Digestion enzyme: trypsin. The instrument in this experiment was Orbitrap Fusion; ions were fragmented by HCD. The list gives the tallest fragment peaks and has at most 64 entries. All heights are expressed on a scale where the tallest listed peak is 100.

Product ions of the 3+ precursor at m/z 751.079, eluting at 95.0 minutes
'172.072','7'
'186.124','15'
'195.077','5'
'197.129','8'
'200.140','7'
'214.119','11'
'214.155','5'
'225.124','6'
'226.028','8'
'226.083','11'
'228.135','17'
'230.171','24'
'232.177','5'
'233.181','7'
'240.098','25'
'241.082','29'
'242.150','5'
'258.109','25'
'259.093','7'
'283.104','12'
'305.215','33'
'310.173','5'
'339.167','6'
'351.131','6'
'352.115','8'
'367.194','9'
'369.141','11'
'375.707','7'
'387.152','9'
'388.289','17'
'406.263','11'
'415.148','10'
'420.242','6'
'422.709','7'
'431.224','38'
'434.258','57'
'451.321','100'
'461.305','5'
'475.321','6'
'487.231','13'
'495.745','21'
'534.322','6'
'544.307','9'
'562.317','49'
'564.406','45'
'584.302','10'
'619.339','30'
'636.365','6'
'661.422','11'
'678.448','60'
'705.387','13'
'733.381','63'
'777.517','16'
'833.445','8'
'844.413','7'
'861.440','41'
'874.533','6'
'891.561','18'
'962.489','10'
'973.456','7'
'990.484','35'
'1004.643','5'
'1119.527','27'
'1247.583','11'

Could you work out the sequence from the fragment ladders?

The precursor is at m/z 751.079, its charge is 3+, and its neutral mass is 2250.215 Da.

Start at 19.018 (water plus a proton) and follow the y series from the C-terminus:
y1 451.321: +432.303 = K(+304.21)
y2 564.406: +113.085 = L/I
y3 678.448: +114.042 = N
y4 777.517: +99.069 = V
y5 891.561: +114.044 = N
y6 1004.643: +113.082 = L/I
Step from the final y ion to the whole peptide (MH+): 1246.58 = an unresolved gap

b ladder, read from the N-terminal end, beginning with a proton (1.007):
b1 434.258: +433.251 = E with the terminal +304.21
b2 562.317: +128.059 = Q
b3 619.339: +57.022 = G
b4 733.381: +114.042 = N
b5 861.440: +128.059 = Q
b6 990.484: +129.044 = E
b7 1119.527: +129.043 = E
b8 1247.583: +128.056 = Q

Matched to (tmtpro)-EQGNQEEQLNVNLK(tmtpro), 2250.210 Da calc. Telling L from I takes more than these masses.

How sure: secure
Interpreted peaks:
172.072 int GN
186.124 int NV-CO
200.140 int LN-CO
214.119 int NV
214.155 int QL-CO
228.135 int LN
240.098 int QE-H2O
241.082 int EE-H2O
242.150 int QL
258.109 int QE
259.093 int EE
305.215 whole tag
369.141 int QEE-H2O
387.152 int QEE
406.263 a(1)+
434.258 b(1)+
451.321 y(1)+
534.322 a(2)+
544.307 b(2)-H2O+
562.317 b(2)+
564.406 y(2)+
619.339 b(3)+
661.422 y(3)-NH3+
678.448 y(3)+
705.387 a(4)+
733.381 b(4)+
777.517 y(4)+
833.445 a(5)+
844.413 b(5)-NH3+
861.440 b(5)+
874.533 y(5)-NH3+
891.561 y(5)+
962.489 a(6)+
973.456 b(6)-NH3+
990.484 b(6)+
1004.643 y(6)+
1119.527 b(7)+
1247.583 b(8)+